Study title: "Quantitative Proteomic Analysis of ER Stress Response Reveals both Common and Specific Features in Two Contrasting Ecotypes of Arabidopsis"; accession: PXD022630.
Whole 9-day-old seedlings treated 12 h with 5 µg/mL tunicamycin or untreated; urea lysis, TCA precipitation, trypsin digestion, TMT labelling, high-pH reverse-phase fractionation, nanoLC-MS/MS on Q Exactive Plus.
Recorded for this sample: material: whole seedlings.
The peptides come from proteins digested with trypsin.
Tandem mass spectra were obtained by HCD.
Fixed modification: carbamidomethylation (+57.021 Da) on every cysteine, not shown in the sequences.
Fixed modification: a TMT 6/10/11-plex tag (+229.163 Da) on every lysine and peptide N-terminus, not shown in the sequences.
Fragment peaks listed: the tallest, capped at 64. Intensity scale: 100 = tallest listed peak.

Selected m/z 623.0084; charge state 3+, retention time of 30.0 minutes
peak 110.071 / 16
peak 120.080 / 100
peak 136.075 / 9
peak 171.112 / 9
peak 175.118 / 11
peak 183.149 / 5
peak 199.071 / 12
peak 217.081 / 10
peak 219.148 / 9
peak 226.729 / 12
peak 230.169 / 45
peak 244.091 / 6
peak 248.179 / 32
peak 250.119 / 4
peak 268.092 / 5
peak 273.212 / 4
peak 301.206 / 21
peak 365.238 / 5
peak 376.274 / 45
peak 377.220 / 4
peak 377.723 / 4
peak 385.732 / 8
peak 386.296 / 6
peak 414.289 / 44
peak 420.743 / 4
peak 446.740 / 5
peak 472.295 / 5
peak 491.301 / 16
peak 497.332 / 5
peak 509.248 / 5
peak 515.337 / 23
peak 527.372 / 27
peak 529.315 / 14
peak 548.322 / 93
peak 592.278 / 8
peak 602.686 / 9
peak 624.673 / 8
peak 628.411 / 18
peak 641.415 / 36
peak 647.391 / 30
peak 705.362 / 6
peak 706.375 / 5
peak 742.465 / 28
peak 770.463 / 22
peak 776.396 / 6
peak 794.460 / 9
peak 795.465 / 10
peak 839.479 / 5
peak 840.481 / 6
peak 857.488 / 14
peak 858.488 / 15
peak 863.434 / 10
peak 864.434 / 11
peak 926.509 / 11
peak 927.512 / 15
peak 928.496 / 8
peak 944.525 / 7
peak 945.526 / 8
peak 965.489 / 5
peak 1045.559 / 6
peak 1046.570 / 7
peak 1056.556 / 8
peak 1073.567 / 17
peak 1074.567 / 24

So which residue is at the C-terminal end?
K, lysine.

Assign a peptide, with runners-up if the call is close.
AILNESSEFVGDK (prob. 0.99)

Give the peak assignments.
y(1) 376.274; y(2) 491.301; y(3) 548.322; y(4) 647.391; y(5) 794.460; b(1) 301.206; b(2) 414.289; b(3) 527.372; b(4) 641.415; b(5) 770.463; b(6) 857.488; b(7) 944.525; b(8) 1073.567; b(6)-18 839.479; b(7)-18 926.509; a(1) 273.212; a(2) 386.296; a(5) 742.465; a(8) 1045.559; int(ES-18) 199.071; int(ES) 217.081; int(NE) 244.091; imm. F 120.080; whole tag 230.169; b(6) isotope 858.488; b(7) isotope 945.526; a(8) isotope 1046.570

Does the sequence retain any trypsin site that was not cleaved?
None were missed.

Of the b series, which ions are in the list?
b1, b2, b3, b4, b5, b6, b7 and b8.

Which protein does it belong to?
Triosephosphate isomerase, cytosolic (CTIMC, P48491), residues 101 to 113.